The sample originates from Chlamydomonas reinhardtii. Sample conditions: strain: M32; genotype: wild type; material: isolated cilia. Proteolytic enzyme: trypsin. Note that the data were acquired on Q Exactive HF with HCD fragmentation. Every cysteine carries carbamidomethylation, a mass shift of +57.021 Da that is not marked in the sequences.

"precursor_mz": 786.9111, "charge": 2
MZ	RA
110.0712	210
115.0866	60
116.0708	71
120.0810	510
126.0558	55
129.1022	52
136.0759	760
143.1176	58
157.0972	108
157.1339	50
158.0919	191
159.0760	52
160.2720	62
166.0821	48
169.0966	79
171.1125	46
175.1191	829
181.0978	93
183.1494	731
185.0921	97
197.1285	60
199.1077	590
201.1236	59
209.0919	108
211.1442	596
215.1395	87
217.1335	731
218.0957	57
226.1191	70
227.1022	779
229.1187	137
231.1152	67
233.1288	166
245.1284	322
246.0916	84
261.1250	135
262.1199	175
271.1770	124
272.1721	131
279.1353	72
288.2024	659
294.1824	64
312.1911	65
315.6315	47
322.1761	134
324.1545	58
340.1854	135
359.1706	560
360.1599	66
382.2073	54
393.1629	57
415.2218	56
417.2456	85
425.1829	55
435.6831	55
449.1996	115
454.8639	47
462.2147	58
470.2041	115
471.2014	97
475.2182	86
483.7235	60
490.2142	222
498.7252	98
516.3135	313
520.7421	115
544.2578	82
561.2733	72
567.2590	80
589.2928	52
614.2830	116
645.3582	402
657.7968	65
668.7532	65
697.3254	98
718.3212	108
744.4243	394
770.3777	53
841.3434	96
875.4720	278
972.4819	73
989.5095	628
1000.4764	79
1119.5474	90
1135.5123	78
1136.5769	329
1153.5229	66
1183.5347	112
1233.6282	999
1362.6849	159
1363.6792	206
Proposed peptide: LPEPFNMVEVELR (0.99)
PTMs: none
Monoisotopic mass: 1571.8018 Da
Mass error: +3.7 ppm
Explained intensity: 69%
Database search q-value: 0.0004
Neutral mass: 1571.808 Da
Stretches of unproven order: L1-P2
Labelled peaks:
- 120.0810: imm. F
- 158.0919: y1-17
- 175.1191: y1
- 183.1494: a2
- 199.1077: internal PE-28
- 201.1236: internal VE-28
- 209.0919: internal PE-18
- 211.1442: b2
- 217.1335: internal PF-28
- 218.0957: internal NM-28
- 227.1022: internal PE
- 229.1187: internal VE
- 231.1152: internal MV
- 245.1284: internal PF
- 246.0916: internal NM
- 262.1199: internal FN
- 271.1770: y2-17
- 288.2024: y2
- 312.1911: a3
- 322.1761: b3-18
- 324.1545: internal PEP
- 340.1854: b3
- 359.1706: internal PFN
- 360.1599: internal MVE
- 417.2456: y3
- 490.2142: internal PFNM
- 516.3135: y4
- 645.3582: y5
- 718.3212: internal PFNMVE
- 744.4243: y6
- 875.4720: y7
- 972.4819: y8-17
- 989.5095: y8
- 1119.5474: y9-17
- 1136.5769: y9
- 1233.6282: y10